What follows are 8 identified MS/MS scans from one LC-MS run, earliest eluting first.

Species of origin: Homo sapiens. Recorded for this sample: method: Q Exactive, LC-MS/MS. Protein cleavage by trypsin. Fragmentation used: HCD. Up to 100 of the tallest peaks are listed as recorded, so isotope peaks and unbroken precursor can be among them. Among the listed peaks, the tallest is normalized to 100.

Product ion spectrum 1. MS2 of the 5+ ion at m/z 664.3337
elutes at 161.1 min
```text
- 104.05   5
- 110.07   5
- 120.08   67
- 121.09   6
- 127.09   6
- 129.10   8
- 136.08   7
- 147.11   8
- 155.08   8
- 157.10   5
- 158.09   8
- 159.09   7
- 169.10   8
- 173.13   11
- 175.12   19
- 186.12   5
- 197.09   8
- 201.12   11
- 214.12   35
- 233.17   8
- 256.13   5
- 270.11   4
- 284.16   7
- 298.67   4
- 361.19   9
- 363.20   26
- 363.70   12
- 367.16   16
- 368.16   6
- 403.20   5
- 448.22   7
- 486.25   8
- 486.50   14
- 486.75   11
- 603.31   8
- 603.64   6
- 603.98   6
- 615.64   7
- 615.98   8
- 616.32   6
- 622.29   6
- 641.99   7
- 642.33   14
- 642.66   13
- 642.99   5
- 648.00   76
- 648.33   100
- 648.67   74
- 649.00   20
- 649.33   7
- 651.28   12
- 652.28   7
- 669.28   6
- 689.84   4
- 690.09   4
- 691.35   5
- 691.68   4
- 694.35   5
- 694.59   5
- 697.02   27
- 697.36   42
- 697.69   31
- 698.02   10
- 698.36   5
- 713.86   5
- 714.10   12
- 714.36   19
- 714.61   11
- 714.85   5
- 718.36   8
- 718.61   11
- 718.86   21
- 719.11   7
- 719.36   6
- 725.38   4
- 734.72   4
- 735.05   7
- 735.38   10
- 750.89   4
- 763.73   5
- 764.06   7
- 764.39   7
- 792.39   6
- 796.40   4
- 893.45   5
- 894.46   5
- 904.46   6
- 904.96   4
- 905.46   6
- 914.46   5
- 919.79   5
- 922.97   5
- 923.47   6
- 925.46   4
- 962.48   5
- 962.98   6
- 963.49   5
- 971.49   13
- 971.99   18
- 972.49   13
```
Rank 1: VNFSPPGDTNSLFPGTWYLERVDEQHRR
Reliability: high
Competing matches: none close
Precursor error: +9.3 ppm | Cleavages seen: 14 of 27
Peak annotations:
* 175.12 = y1
* 298.67 = y4^2
* 725.38 = y5
* 363.20 = y5^2
* 750.89 = y11^2
* 894.46 = y13^2
* 922.97 = y14^2
* 615.64 = y14^3
* 971.49 = y15^2
* 648.00 = y15^3
* 697.02 = y16^3
* 734.72 = y17^3
* 763.73 = y18^3
* 214.12 = b2
* 361.19 = b3
* 448.22 = b4
* 642.33 = b6
* 158.09 = y1-NH3
* 914.46 = y14-NH3^2
* 197.09 = b2-NH3
* 186.12 = a2
* 127.09 = internal PG-CO
* 155.08 = internal PG
* 173.13 = internal SL-CO
* 201.12 = internal SL
* 256.13 = internal PGT
* 270.11 = internal PGD
* 367.16 = internal PPGD
* 403.20 = internal FPGT
* 718.36 = internal PGTWYL
* 110.07 = imm. H
* 120.08 = imm. F
* 136.08 = imm. Y
* 159.09 = imm. W
* 121.09 = imm. F M+1
* 363.70 = y5^2 M+1
* 615.98 = y14^3 M+1
* 616.32 = y14^3 M+2
* 648.33 = y15^3 M+1
* 648.67 = y15^3 M+2
* 649.00 = y15^3 M+3
* 697.36 = y16^3 M+1
* 697.69 = y16^3 M+2
* 698.02 = y16^3 M+3
* 735.05 = y17^3 M+1
* 735.38 = y17^3 M+2
* 764.06 = y18^3 M+1
* 764.39 = y18^3 M+2
* 923.47 = y14^2 M+1
* 971.99 = y15^2 M+1
* 972.49 = y15^2 M+2

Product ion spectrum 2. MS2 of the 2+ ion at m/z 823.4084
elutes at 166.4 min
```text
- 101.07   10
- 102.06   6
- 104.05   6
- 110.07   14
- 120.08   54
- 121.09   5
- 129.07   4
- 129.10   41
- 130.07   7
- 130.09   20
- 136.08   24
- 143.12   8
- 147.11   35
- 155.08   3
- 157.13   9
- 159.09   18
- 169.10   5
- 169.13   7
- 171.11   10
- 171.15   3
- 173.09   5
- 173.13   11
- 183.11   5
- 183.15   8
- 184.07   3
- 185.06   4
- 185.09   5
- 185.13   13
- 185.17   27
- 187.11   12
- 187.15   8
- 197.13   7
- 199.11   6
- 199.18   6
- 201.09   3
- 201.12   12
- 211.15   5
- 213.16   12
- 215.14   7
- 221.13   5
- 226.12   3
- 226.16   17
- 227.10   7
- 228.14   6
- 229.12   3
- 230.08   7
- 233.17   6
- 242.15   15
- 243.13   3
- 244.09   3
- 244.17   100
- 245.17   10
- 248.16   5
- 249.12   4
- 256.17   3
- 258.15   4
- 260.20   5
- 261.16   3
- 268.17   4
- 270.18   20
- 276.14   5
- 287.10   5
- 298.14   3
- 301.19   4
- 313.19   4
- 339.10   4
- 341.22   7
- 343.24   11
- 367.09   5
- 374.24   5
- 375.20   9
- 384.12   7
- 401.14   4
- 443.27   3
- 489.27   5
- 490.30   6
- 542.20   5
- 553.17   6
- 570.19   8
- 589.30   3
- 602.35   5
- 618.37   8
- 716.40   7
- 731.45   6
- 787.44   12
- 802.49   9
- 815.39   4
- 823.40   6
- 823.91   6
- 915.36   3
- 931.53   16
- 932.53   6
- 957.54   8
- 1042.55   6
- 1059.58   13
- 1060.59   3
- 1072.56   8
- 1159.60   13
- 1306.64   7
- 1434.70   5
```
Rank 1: NN(deam)GNWQEALQFVPK
Reliability: fairly high
Competing matches: N(deam)NGNWQEALQFVPK (very low)
Precursor error: +7.7 ppm | Cleavages seen: 12 of 13
Peak annotations, assuming the first:
* 147.11 = y1
* 244.17 = y2
* 343.24 = y3
* 490.30 = y4
* 618.37 = y5
* 731.45 = y6
* 802.49 = y7
* 931.53 = y8
* 1059.58 = y9
* 230.08 = b2
* 287.10 = b3
* 401.14 = b4
* 915.36 = b8
* 129.10 = y1-H2O
* 130.09 = y1-NH3
* 226.16 = y2-H2O
* 384.12 = b4-NH3
* 570.19 = b5-NH3
* 823.40 = p^2
* 313.19 = internal ALQ
* 375.20 = internal QFV
* 101.07 = imm. Q
* 102.06 = imm. E
* 120.08 = imm. F
* 159.09 = imm. W
* 121.09 = imm. F M+1
* 245.17 = y2 M+1
* 932.53 = y8 M+1
* 1060.59 = y9 M+1

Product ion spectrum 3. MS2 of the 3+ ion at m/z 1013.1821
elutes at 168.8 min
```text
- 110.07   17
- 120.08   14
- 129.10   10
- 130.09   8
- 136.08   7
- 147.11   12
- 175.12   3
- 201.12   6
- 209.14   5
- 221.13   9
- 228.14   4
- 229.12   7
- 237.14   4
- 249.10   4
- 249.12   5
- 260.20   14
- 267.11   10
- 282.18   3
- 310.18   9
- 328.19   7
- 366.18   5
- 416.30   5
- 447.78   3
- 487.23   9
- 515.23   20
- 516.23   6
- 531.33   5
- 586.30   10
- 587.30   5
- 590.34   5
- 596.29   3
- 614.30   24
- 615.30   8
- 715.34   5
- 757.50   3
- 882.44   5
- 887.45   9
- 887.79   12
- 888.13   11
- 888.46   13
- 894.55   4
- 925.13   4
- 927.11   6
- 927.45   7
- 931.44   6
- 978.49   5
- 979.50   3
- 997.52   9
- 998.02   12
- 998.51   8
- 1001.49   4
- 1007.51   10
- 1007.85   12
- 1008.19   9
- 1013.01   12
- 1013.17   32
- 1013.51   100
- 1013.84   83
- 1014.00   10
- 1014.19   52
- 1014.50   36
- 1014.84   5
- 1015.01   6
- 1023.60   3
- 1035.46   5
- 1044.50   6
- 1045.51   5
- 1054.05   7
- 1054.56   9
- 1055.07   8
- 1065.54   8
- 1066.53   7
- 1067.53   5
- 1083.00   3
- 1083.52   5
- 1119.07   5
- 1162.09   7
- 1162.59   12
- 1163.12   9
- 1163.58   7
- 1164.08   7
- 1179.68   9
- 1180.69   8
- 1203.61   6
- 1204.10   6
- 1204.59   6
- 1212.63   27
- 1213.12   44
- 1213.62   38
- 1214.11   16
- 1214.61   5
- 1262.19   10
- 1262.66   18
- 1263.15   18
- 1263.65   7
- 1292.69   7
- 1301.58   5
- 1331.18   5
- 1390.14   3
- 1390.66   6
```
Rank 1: TFEHVTSEIGAEEAEEVGVEHLLRDIK
Reliability: high
Competing matches: none close
Precursor error: +6.7 ppm | Cleavages seen: 15 of 26
Peak annotations:
* 147.11 = y1
* 260.20 = y2
* 531.33 = y4
* 757.50 = y6
* 894.55 = y7
* 447.78 = y7^2
* 1023.60 = y8
* 1179.68 = y10
* 590.34 = y10^2
* 997.52 = y18^2
* 1054.05 = y19^2
* 1162.09 = y21^2
* 1212.63 = y22^2
* 887.45 = y24^3
* 979.50 = y26^3
* 249.12 = b2
* 515.23 = b4
* 614.30 = b5
* 715.34 = b6
* 1044.50 = b9
* 129.10 = y1-H2O
* 130.09 = y1-NH3
* 1203.61 = y22-H2O^2
* 596.29 = b5-H2O
* 1083.52 = b10-H2O
* 221.13 = a2
* 487.23 = a4
* 586.30 = a5
* 1007.51 = p-NH3^3
* 1013.17 = p^3
* 201.12 = internal VT
* 209.14 = internal HV-CO
* 229.12 = internal EV
* 237.14 = internal HV
* 249.10 = internal EH-H2O
* 267.11 = internal EH
* 366.18 = internal EHV
* 110.07 = imm. H
* 120.08 = imm. F
* 516.23 = b4 M+1
* 615.30 = b5 M+1
* 887.79 = y24^3 M+1
* 888.13 = y24^3 M+2
* 888.46 = y24^3 M+3
* 998.02 = y18^2 M+1
* 1007.85 = p-NH3^3 M+1
* 1008.19 = p-NH3^3 M+2
* 1013.51 = p^3 M+1
* 1013.84 = p^3 M+2
* 1162.59 = y21^2 M+1
* 1180.69 = y10 M+1
* 1204.10 = y22-H2O^2 M+1
* 1213.12 = y22^2 M+1
* 1213.62 = y22^2 M+2
* 1214.11 = y22^2 M+3

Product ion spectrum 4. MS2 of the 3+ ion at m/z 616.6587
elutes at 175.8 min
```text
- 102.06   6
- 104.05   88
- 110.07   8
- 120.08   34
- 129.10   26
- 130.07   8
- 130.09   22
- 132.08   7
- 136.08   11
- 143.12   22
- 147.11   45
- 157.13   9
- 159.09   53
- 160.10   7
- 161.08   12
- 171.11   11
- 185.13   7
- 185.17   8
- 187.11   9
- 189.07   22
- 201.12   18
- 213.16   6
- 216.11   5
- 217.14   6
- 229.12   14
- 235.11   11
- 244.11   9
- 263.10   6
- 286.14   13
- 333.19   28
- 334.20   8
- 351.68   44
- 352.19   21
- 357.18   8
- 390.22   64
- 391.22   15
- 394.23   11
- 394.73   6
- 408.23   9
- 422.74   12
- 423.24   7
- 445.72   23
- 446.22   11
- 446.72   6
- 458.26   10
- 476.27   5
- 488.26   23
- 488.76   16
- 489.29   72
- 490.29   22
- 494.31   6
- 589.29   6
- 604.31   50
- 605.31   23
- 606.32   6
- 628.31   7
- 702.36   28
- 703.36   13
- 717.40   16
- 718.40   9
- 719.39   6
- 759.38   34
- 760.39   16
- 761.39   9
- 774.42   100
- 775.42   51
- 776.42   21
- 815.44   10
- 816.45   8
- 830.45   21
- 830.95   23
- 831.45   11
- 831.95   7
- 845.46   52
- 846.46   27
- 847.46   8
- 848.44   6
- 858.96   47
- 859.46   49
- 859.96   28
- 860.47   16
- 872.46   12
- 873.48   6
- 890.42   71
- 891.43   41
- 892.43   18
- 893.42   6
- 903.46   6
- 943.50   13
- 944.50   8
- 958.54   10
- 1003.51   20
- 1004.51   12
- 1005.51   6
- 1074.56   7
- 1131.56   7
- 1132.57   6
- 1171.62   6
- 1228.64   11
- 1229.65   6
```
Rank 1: MGPFRVSDLAGLDVGWK
Reliability: high
Competing matches: none close
Precursor error: +7.7 ppm | Cleavages seen: 11 of 16
Peak annotations:
* 147.11 = y1
* 333.19 = y2
* 390.22 = y3
* 489.29 = y4
* 604.31 = y5
* 717.40 = y6
* 774.42 = y7
* 845.46 = y8
* 958.54 = y9
* 830.45 = y15^2
* 858.96 = y16^2
* 189.07 = b2
* 890.42 = b8
* 445.72 = b8^2
* 1003.51 = b9
* 1131.56 = b11
* 129.10 = y1-H2O
* 130.09 = y1-NH3
* 286.14 = b5-H2O^2
* 161.08 = a2
* 143.12 = internal GL-CO
* 157.13 = internal LA-CO
* 171.11 = internal GL
* 185.13 = internal LA
* 187.11 = internal VS
* 201.12 = internal DL-CO
* 216.11 = internal GW-CO
* 229.12 = internal DL
* 244.11 = internal GW
* 357.18 = internal DLAG
* 458.26 = internal GPFR
* 702.36 = internal PFRVSD
* 104.05 = imm. M
* 120.08 = imm. F
* 159.09 = imm. W
* 160.10 = imm. W M+1
* 334.20 = y2 M+1
* 391.22 = y3 M+1
* 446.22 = b8^2 M+1
* 446.72 = b8^2 M+2
* 490.29 = y4 M+1
* 605.31 = y5 M+1
* 606.32 = y5 M+2
* 703.36 = internal PFRVSD M+1
* 718.40 = y6 M+1
* 775.42 = y7 M+1
* 776.42 = y7 M+2
* 830.95 = y15^2 M+1
* 831.45 = y15^2 M+2
* 831.95 = y15^2 M+3
* 846.46 = y8 M+1
* 847.46 = y8 M+2
* 859.46 = y16^2 M+1
* 859.96 = y16^2 M+2
* 860.47 = y16^2 M+3
* 891.43 = b8 M+1
* 892.43 = b8 M+2
* 1004.51 = b9 M+1
* 1005.51 = b9 M+2
* 1132.57 = b11 M+1

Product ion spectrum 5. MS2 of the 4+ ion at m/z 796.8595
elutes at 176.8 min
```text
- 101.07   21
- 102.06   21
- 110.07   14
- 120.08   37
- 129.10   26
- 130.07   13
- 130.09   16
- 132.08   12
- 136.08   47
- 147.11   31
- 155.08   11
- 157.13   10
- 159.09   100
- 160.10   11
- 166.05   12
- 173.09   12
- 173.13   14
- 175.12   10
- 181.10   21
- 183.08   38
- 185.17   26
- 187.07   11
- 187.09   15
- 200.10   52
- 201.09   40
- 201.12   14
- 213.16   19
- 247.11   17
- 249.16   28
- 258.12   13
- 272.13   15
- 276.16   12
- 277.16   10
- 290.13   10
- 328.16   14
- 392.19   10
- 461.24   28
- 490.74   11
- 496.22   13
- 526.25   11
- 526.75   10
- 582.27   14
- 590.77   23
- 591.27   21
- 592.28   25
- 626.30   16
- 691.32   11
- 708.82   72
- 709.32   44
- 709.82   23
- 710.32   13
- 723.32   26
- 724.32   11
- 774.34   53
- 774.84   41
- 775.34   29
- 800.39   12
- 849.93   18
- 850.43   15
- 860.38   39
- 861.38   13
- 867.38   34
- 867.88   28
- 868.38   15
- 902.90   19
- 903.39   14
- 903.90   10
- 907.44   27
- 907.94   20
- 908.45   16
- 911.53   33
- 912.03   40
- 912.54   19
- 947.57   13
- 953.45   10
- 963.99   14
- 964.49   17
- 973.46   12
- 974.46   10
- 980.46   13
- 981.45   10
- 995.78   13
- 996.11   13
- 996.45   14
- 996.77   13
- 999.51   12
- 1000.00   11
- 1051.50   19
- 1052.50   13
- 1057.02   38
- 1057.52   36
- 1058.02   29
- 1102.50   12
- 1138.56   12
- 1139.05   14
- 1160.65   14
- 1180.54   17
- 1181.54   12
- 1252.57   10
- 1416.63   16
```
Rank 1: AQQFYRDAAEAEAWMGEQELHMMGQEK
Reliability: high
Competing matches: none close
Precursor error: +7.5 ppm | Cleavages seen: 18 of 26
Peak annotations:
* 147.11 = y1
* 276.16 = y2
* 461.24 = y4
* 592.28 = y5
* 723.32 = y6
* 860.38 = y7
* 973.46 = y8
* 1102.50 = y9
* 1416.63 = y12
* 708.82 = y12^2
* 774.34 = y13^2
* 867.38 = y14^2
* 902.90 = y15^2
* 995.78 = y25^3
* 200.10 = b2
* 328.16 = b3
* 980.46 = b8
* 490.74 = b8^2
* 1051.50 = b9
* 526.25 = b9^2
* 1180.54 = b10
* 590.77 = b10^2
* 626.30 = b11^2
* 129.10 = y1-H2O
* 130.09 = y1-NH3
* 130.07 = y2-NH3^2
* 183.08 = b2-NH3
* 582.27 = b10-NH3^2
* 173.09 = internal AE-CO
* 187.07 = internal DA
* 201.09 = internal AE
* 258.12 = internal AW
* 272.13 = internal AAE
* 101.07 = imm. Q
* 102.06 = imm. E
* 110.07 = imm. H
* 120.08 = imm. F
* 136.08 = imm. Y
* 159.09 = imm. W
* 160.10 = imm. W M+1
* 526.75 = b9^2 M+1
* 591.27 = b10^2 M+1
* 709.32 = y12^2 M+1
* 709.82 = y12^2 M+2
* 710.32 = y12^2 M+3
* 724.32 = y6 M+1
* 774.84 = y13^2 M+1
* 775.34 = y13^2 M+2
* 861.38 = y7 M+1
* 867.88 = y14^2 M+1
* 868.38 = y14^2 M+2
* 903.39 = y15^2 M+1
* 903.90 = y15^2 M+2
* 974.46 = y8 M+1
* 996.11 = y25^3 M+1
* 996.45 = y25^3 M+2
* 1052.50 = b9 M+1
* 1181.54 = b10 M+1

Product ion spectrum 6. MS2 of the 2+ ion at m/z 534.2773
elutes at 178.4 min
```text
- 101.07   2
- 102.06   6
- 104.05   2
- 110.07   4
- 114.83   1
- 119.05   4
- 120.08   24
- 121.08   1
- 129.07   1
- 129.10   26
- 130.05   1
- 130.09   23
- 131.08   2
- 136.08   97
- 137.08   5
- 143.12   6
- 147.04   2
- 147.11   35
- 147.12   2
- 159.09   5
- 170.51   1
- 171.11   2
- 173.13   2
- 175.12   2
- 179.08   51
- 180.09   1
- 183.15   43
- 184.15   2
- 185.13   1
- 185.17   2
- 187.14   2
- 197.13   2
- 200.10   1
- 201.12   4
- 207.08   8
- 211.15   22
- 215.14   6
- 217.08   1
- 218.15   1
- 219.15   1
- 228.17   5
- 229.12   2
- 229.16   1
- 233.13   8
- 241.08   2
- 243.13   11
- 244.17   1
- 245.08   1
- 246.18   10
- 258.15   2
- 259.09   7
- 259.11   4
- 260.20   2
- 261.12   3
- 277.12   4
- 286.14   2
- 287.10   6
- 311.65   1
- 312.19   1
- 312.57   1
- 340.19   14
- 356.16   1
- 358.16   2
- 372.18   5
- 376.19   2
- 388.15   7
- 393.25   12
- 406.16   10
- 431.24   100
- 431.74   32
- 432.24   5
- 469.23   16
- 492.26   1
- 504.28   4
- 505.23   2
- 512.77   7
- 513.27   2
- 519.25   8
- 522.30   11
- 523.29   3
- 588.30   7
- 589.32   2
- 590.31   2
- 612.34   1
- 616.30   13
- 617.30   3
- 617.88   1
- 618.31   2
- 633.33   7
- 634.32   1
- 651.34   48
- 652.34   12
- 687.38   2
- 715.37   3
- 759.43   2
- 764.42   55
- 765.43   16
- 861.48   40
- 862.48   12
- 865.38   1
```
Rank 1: (carb)-YPLEEFVK
Reliability: high
Competing matches: none close
Precursor error: +6.1 ppm | Cleavages seen: 7 of 7
Peak annotations:
* 147.11 = y1
* 246.18 = y2
* 393.25 = y3
* 522.30 = y4
* 651.34 = y5
* 764.42 = y6
* 861.48 = y7
* 431.24 = y7^2
* 207.08 = b1
* 129.10 = y1-H2O
* 130.09 = y1-NH3
* 228.17 = y2-H2O
* 229.16 = y2-NH3
* 504.28 = y4-H2O
* 633.33 = y5-H2O
* 179.08 = a1
* 183.15 = internal PL-CO
* 211.15 = internal PL
* 215.14 = internal LE-CO
* 241.08 = internal EE-H2O
* 243.13 = internal LE
* 259.09 = internal EE
* 277.12 = internal EF
* 340.19 = internal PLE
* 372.18 = internal LEE
* 376.19 = internal EFV
* 388.15 = internal EEF-H2O
* 406.16 = internal EEF
* 469.23 = internal PLEE
* 519.25 = internal LEEF
* 616.30 = internal PLEEF
* 715.37 = internal PLEEFV
* 102.06 = imm. E
* 120.08 = imm. F
* 136.08 = imm. Y
* 121.08 = imm. F M+1
* 137.08 = imm. Y M+1
* 180.09 = a1 M+1
* 184.15 = internal PL-CO M+1
* 431.74 = y7^2 M+1
* 432.24 = y7^2 M+2
* 523.29 = y4 M+1
* 617.30 = internal PLEEF M+1
* 652.34 = y5 M+1
* 765.43 = y6 M+1
* 862.48 = y7 M+1

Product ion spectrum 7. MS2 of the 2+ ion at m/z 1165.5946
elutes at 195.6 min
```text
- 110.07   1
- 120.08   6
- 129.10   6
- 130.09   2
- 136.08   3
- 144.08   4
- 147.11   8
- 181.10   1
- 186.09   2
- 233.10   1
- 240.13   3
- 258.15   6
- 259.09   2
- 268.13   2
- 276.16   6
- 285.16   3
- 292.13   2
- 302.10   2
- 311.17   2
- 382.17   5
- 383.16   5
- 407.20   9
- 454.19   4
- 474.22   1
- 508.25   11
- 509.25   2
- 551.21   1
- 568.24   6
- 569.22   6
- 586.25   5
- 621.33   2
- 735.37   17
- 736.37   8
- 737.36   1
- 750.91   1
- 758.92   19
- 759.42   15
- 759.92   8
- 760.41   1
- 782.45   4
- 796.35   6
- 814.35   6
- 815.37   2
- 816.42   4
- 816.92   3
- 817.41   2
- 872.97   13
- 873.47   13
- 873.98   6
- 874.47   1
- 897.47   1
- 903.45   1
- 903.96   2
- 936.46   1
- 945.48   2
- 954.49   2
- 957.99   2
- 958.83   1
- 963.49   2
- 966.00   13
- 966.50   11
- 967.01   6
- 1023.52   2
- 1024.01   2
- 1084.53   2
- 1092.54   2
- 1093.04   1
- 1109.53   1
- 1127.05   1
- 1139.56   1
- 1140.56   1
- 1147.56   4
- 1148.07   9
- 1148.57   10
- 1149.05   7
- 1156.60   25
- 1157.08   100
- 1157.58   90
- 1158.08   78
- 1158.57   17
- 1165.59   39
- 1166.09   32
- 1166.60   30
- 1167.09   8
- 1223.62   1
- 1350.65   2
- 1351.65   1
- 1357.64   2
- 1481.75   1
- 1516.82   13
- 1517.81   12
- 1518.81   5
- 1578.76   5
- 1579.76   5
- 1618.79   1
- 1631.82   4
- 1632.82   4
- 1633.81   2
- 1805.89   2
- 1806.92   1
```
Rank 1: QGVDADIN(deam)GLRQVLDNLTMEK
Reliability: high
Competing matches: none close
Precursor error: +7.0 ppm | Cleavages seen: 14 of 20
Peak annotations:
* 147.11 = y1
* 276.16 = y2
* 407.20 = y3
* 508.25 = y4
* 621.33 = y5
* 735.37 = y6
* 963.49 = y8
* 1516.82 = y13
* 758.92 = y13^2
* 816.42 = y14^2
* 872.97 = y15^2
* 966.00 = y17^2
* 1023.52 = y18^2
* 186.09 = b2
* 285.16 = b3
* 586.25 = b6
* 814.35 = b8
* 1140.56 = b11
* 1092.54 = b20^2
* 129.10 = y1-H2O
* 130.09 = y1-NH3
* 258.15 = y2-H2O
* 945.48 = y8-H2O
* 268.13 = b3-NH3
* 382.17 = b4-H2O
* 383.16 = b4-NH3
* 454.19 = b5-NH3
* 568.24 = b6-H2O
* 569.22 = b6-NH3
* 796.35 = b8-H2O
* 1578.76 = b15-NH3
* 1805.89 = b17-NH3
* 903.45 = b17-NH3^2
* 1156.60 = p-H2O^2
* 1157.08 = p-NH3^2
* 1165.59 = p^2
* 233.10 = internal TM
* 302.10 = internal DAD
* 509.25 = y4 M+1
* 736.37 = y6 M+1
* 759.42 = y13^2 M+1
* 759.92 = y13^2 M+2
* 816.92 = y14^2 M+1
* 873.47 = y15^2 M+1
* 873.98 = y15^2 M+2
* 903.96 = b17-NH3^2 M+1
* 966.50 = y17^2 M+1
* 1093.04 = b20^2 M+1
* 1157.58 = p-NH3^2 M+1
* 1158.08 = p-NH3^2 M+2
* 1166.09 = p^2 M+1
* 1166.60 = p^2 M+2
* 1517.81 = y13 M+1
* 1518.81 = y13 M+2
* 1579.76 = b15-NH3 M+1

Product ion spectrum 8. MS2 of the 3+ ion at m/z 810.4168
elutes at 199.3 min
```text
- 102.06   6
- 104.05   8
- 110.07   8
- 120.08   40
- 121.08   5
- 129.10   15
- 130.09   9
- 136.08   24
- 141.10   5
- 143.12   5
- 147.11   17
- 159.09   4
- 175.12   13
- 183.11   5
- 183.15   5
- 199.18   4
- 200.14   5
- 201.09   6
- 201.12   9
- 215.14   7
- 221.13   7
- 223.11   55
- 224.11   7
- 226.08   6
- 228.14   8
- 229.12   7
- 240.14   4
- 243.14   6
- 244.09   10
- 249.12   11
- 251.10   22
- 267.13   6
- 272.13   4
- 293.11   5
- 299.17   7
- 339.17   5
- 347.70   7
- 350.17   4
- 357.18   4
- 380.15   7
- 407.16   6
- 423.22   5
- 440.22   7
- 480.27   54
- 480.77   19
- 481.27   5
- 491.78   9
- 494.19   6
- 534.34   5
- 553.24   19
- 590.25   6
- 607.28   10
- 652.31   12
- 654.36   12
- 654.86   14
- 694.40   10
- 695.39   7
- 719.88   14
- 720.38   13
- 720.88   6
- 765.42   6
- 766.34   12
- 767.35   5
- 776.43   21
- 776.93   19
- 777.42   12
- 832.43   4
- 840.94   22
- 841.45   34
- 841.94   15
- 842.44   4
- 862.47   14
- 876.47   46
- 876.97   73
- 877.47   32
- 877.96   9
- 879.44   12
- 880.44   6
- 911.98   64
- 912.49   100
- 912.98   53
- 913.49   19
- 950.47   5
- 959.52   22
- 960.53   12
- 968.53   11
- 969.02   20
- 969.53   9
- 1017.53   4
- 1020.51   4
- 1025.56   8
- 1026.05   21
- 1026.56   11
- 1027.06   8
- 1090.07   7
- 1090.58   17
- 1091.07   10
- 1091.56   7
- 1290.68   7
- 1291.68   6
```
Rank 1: SYENLAAEIMPVEYREVFIR
Reliability: high
Competing matches: none close
Precursor error: +7.8 ppm | Cleavages seen: 12 of 19
Peak annotations:
* 175.12 = y1
* 534.34 = y4
* 491.78 = y7^2
* 654.36 = y10^2
* 719.88 = y11^2
* 776.43 = y12^2
* 840.94 = y13^2
* 876.47 = y14^2
* 911.98 = y15^2
* 968.53 = y16^2
* 1025.56 = y17^2
* 1090.07 = y18^2
* 251.10 = b2
* 380.15 = b3
* 494.19 = b4
* 607.28 = b5
* 1290.68 = y10-NH3
* 832.43 = y13-NH3^2
* 959.52 = y16-H2O^2
* 590.25 = b5-NH3
* 223.11 = a2
* 272.13 = internal AAE
* 299.17 = internal NLA
* 339.17 = internal ENL-H2O
* 357.18 = internal ENL
* 407.16 = internal YEN
* 102.06 = imm. E
* 104.05 = imm. M
* 120.08 = imm. F
* 136.08 = imm. Y
* 121.08 = imm. F M+1
* 224.11 = a2 M+1
* 654.86 = y10^2 M+1
* 720.38 = y11^2 M+1
* 720.88 = y11^2 M+2
* 776.93 = y12^2 M+1
* 777.42 = y12^2 M+2
* 841.45 = y13^2 M+1
* 841.94 = y13^2 M+2
* 842.44 = y13^2 M+3
* 876.97 = y14^2 M+1
* 877.47 = y14^2 M+2
* 877.96 = y14^2 M+3
* 912.49 = y15^2 M+1
* 912.98 = y15^2 M+2
* 913.49 = y15^2 M+3
* 969.02 = y16^2 M+1
* 969.53 = y16^2 M+2
* 1090.58 = y18^2 M+1
* 1091.07 = y18^2 M+2
* 1291.68 = y10-NH3 M+1